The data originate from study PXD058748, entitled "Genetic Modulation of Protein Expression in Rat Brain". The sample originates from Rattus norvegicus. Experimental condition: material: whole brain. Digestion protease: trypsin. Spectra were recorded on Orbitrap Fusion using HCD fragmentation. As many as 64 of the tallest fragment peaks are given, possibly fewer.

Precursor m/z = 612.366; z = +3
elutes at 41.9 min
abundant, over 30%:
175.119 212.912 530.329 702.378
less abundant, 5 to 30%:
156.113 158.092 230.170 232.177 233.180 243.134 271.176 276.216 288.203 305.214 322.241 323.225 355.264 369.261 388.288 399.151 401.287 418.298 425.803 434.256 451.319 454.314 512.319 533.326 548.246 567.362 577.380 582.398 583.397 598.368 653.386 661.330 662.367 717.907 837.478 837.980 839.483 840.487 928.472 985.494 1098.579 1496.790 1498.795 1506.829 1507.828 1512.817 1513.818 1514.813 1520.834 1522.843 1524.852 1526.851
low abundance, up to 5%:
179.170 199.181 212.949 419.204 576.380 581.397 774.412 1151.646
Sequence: [TMTpro]-K[TMTpro]LGPEGDELIR - 99%
Elemental formula: C69[13C]14H141N17[15N]4O24
Share of listed intensity explained: 51%
Backbone bonds with an ion: 8 of 10
From protein: Amino acid transporter (Slc1a4, A6JQ21)
Position in protein: 236-246
Species: Rattus norvegicus
Observed mass: 1834.076 Da
Residues whose order the peaks leave open: P4-E5, G6-D7
Explained peaks: 158.092 y1-NH3+; 175.119 y1+; 243.134 internal-EL; 271.176 y2-NH3+; 288.203 y2+; 305.214 intact tag; 369.261 b1++; 399.151 internal-PEGD; 401.287 y3+; 425.803 b2++; 454.314 b3++; 512.319 y4-H2O+; 530.329 y4+; 567.362 b5++; 653.386 b7++; 702.378 y6+; 717.907 b8++; 928.472 y8+; 985.494 y9+; 1098.579 y10+